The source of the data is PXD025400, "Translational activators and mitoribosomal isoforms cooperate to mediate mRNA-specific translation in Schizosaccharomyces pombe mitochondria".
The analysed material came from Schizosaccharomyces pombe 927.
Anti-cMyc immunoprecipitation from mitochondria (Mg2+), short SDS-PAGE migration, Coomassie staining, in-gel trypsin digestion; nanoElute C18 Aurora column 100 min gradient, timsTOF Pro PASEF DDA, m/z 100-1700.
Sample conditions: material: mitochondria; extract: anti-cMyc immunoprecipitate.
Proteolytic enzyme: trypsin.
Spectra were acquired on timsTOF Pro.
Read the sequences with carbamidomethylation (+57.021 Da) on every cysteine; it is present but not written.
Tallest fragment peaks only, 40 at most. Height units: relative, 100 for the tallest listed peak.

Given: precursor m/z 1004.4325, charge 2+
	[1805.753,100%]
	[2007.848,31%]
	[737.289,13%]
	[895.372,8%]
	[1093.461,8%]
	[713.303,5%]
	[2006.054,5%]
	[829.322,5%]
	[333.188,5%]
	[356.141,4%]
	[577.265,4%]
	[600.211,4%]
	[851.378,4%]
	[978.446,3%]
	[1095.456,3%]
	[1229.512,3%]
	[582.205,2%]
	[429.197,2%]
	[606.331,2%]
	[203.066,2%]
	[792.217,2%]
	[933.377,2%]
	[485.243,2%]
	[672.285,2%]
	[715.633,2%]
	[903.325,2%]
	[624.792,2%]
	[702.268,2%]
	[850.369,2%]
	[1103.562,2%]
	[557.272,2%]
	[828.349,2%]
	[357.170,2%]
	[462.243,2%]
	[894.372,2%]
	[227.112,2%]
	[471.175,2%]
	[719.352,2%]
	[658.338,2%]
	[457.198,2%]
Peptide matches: {"TTPEEDELDQLCDEWK": 0.99}
Molecular formula: C84H126N20O35S | Calculated monoisotopic mass: 2006.8415 Da | From protein: Switch-activating protein 1 (sap1, P40847) | Organism: Schizosaccharomyces pombe | Measured neutral mass: 2006.850 Da | Order not fixed by the main ion series: P3-E4, E5-L8, W15-K16
Fragment annotation: 1805.75 is y14; 2007.85 is parent; 737.29 is y5; 1093.46 is y8; 713.30 is internal PEEDEL; 333.19 is y2; 577.27 is y4; 600.21 is internal PEEDE; 978.45 is y7; 429.20 is b4; 850.37 is y6; 462.24 is y3; 894.37 is y14-H2O^2; 471.18 is internal PEED